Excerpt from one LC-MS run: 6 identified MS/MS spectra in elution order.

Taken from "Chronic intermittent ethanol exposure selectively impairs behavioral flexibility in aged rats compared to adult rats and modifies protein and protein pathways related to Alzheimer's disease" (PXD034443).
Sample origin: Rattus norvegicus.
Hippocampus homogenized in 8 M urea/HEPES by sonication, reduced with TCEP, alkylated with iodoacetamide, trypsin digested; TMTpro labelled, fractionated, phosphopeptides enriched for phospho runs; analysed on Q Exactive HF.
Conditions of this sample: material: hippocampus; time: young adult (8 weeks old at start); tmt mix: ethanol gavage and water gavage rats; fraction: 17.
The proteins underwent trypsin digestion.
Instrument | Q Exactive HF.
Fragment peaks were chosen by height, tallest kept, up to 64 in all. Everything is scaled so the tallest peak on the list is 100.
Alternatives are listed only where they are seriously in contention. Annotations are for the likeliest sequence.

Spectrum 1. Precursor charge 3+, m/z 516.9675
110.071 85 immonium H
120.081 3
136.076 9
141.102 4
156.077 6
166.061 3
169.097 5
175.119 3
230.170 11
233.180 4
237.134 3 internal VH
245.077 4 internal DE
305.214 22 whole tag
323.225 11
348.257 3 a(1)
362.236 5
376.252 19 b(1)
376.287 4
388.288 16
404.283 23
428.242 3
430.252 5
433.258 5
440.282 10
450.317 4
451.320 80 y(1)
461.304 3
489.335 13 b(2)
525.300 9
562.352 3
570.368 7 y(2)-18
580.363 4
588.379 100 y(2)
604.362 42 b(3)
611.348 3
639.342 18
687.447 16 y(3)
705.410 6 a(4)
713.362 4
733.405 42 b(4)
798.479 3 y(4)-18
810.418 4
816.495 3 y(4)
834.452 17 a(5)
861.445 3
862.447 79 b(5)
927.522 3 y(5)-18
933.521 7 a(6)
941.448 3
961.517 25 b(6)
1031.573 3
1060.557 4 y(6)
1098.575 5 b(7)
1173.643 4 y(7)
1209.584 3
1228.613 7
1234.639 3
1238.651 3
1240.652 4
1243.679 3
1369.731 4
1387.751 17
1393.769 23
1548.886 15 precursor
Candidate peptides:
#1 (tmtpro)-ALDEEVHK(tmtpro) (confidence 0.99)

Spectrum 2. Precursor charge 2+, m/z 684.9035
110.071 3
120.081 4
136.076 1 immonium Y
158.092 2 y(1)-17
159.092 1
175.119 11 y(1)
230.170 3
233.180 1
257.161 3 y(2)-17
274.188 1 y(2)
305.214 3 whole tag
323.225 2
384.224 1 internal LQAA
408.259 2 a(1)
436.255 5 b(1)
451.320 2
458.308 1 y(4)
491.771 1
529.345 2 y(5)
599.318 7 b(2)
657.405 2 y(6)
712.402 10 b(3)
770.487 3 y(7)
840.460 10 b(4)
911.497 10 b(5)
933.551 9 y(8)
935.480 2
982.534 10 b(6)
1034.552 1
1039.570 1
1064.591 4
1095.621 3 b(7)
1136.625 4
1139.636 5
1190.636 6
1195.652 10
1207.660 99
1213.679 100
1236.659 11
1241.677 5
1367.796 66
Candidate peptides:
#1 (tmtpro)-MYLQAAIVR (confidence 0.99)

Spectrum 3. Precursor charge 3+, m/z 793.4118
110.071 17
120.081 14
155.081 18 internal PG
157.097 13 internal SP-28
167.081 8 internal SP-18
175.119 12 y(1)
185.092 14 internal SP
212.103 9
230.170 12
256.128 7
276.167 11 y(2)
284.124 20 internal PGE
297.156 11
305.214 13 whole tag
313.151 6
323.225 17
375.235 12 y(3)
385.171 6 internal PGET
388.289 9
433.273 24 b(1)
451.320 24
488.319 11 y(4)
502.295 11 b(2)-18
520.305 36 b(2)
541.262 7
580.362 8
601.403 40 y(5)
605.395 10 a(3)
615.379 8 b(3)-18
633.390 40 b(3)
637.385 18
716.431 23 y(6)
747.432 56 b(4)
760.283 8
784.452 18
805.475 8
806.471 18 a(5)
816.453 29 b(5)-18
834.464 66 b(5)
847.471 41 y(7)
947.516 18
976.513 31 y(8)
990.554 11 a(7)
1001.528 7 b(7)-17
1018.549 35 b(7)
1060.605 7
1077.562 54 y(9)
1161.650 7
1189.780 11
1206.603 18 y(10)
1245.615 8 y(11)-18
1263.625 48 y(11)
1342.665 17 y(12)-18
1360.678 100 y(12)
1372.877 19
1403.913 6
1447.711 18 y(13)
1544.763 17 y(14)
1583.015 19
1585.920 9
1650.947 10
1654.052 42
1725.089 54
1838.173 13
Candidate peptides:
#1 (tmtpro)-QSLNSPSPGETEMDLLVTR (confidence 0.99)

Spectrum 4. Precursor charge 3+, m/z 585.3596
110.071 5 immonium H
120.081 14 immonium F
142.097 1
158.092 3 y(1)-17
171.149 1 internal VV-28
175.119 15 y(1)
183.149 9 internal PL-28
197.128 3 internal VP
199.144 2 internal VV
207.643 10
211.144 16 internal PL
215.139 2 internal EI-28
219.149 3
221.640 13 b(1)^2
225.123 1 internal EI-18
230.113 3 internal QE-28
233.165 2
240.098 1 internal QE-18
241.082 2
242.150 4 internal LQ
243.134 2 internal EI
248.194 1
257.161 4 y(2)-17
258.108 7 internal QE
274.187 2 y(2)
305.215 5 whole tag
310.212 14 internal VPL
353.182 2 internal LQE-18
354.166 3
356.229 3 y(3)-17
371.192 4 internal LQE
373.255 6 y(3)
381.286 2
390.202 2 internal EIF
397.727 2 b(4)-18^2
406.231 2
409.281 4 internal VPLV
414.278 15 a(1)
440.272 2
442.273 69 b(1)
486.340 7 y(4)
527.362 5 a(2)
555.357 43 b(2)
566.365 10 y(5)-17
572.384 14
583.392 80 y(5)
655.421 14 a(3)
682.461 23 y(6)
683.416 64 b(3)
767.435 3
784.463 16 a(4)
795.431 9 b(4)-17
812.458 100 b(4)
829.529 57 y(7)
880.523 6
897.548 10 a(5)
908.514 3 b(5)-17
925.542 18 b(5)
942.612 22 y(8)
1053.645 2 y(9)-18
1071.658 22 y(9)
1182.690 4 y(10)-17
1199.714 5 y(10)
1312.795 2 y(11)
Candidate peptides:
#1 (tmtpro)-HLQEIFVPLVVR (confidence 0.99)

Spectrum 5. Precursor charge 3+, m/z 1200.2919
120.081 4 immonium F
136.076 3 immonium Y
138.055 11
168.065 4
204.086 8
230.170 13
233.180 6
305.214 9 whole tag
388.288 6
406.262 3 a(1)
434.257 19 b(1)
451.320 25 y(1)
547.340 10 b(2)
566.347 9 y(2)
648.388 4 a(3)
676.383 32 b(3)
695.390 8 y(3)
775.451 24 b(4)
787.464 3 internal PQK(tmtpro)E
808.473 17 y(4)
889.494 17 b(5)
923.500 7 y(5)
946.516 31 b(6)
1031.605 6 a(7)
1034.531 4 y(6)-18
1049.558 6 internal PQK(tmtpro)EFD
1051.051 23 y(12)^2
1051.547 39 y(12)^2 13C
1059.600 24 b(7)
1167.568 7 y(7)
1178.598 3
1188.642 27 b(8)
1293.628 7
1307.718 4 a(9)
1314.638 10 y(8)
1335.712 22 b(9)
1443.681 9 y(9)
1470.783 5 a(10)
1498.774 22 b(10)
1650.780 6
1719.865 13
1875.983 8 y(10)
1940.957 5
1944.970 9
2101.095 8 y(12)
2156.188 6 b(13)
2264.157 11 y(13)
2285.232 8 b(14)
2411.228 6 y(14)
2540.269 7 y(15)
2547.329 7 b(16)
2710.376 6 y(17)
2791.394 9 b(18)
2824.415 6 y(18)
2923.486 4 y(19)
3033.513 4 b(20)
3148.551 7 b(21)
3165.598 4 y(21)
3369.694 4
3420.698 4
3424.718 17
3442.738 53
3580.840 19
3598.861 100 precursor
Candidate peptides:
#1 (tmtpro)-ELEVNGIEFYPQK(tmtpro)EFDEDLEDK(tmtpro) (confidence 0.99)

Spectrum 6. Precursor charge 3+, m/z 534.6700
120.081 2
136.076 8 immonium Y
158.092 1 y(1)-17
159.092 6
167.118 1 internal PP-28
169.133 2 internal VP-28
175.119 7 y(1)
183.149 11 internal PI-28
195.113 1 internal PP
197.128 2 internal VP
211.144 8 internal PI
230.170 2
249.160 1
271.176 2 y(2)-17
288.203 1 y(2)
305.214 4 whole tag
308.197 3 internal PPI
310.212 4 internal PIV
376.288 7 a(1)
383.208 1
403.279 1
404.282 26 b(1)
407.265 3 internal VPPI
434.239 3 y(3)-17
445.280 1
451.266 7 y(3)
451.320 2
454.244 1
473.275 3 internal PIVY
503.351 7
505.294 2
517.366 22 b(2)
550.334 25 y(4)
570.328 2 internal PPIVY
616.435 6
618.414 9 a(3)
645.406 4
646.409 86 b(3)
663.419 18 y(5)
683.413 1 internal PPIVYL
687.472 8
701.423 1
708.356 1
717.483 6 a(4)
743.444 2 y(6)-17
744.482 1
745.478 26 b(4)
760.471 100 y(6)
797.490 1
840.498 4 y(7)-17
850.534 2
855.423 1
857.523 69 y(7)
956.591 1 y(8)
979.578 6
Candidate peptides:
#1 (tmtpro)-VLEVPPIVYLR (confidence 0.99)